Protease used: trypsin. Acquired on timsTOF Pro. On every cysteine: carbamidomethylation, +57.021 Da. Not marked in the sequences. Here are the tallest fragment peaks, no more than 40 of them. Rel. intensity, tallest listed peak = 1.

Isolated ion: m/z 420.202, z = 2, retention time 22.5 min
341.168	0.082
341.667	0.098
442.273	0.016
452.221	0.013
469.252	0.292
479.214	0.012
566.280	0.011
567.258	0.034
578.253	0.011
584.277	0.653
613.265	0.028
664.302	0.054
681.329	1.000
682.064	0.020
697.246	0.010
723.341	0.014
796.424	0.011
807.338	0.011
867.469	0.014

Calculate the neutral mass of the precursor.
The neutral mass is 838.389 Da, from (m/z − 1.00728) × 2.

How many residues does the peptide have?
A total of 7 residues.

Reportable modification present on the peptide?
No.

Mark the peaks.
y(3)+ +FFR at 469.25, y(4)+ +D at 584.28, y(5)+ +P at 681.33, y(5)++ at 341.17, y(3)-NH3+ at 452.22, y(4)-H2O+ at 566.28, y(4)-NH3+ at 567.26, y(5)-NH3+ at 664.30

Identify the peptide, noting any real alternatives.
SAPDFFR 95%

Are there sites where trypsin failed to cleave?
Count: 0.

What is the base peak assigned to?
The annotation at m/z 681.329 is y(5)+, which stands for the last 5 residues (PDFFR), charge 1+.

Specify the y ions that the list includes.
y3, y4 and y5.